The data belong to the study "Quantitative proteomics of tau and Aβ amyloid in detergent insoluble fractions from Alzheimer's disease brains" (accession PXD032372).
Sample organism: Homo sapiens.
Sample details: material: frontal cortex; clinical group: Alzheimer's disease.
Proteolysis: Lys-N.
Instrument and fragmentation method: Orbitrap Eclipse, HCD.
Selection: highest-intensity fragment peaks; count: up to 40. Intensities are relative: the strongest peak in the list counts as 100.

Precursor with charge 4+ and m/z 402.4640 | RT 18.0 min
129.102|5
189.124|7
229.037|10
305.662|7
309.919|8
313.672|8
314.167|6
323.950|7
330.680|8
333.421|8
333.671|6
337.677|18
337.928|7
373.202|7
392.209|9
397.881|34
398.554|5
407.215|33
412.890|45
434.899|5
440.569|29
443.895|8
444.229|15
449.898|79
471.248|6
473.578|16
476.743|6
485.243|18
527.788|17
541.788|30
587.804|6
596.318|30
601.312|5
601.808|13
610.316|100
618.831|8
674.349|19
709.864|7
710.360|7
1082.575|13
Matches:
1) KRGSNTTSHLHQAVA (90%)
Calculated monoisotopic mass: 1605.8336 Da
Explained intensity: 55%
Source protein: Cytochrome b-c1 complex subunit 2, mitochondrial (UQCRC2, P22695)
Organism: Homo sapiens
Peak identities: {"189.12": "y2", "313.67": "b6-H2O 2+", "314.17": "b6-NH3 2+", "373.20": "b7 2+", "407.22": "b11 3+", "449.90": "b12 3+", "473.58": "b13 3+", "485.24": "b9 2+", "541.79": "b10 2+", "601.31": "b11-H2O 2+", "601.81": "b11-NH3 2+", "610.32": "b11 2+", "674.35": "b12 2+", "709.86": "b13 2+", "710.36": "b13 2+ iso1", "1082.58": "b10"}